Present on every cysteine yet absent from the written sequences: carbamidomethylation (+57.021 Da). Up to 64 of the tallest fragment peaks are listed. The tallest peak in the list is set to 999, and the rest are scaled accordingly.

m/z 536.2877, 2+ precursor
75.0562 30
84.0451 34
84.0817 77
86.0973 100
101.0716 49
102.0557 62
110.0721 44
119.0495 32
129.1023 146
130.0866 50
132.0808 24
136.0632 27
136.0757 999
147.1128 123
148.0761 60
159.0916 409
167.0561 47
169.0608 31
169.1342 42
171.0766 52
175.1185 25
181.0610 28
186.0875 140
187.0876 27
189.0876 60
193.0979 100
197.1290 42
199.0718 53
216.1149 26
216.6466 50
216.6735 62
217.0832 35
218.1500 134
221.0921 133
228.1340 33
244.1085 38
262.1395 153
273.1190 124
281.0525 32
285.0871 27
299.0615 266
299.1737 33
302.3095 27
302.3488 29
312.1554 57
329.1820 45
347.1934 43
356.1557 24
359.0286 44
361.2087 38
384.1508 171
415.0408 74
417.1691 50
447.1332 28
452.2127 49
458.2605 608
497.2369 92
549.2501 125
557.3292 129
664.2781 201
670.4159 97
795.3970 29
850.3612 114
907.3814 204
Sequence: ESGQLVPVDK
Chance of being right: 99%
PTMs: none | Chemical formula: C46H78N12O17 | Monoisotopic mass: 1070.5608 Da | Mass error: +0.1 ppm | Bonds covered: 7 of 9 | Precursor neutral mass: 1070.561 Da | Residues the ladder does not order: E1-S2, G3-Q4
Fragment annotation: {"imm. E-H2O": 84.0451, "imm. K-NH3": 84.0817, "imm. L/I": 86.0973, "imm. Q": 101.0716, "a1": 102.0557, "y1-H2O": 129.1023, "y1-NH3": 130.0866, "y1": 147.1128, "a2": 189.0876, "b2-H2O": 199.0718, "b2": 217.0832, "y2": 262.1395, "SGQ internal": 273.1190, "GQL internal": 299.1737, "PVD internal": 312.1554, "y3": 361.2087, "b4-H2O": 384.1508, "y4": 458.2605, "b5-H2O": 497.2369, "y5": 557.3292, "y6": 670.4159}
Likely also present: YGWDSDEAK (2+), giving y2 218.1500, b2 221.0921, y3 347.1934, y5 549.2501, y6 664.2781, y7 850.3612, y8 907.3814

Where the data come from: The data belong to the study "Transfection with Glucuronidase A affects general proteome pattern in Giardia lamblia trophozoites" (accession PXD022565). Source organism: Giardia duodenalis assemblage B. Conditions of this sample: strain: WBC6; material: trophozoites; genotype: wild type (untransfected); medium: modified TYI-S-33. Protein cleavage by trypsin. Precursors were fragmented using HCD; instrument: Q Exactive HF.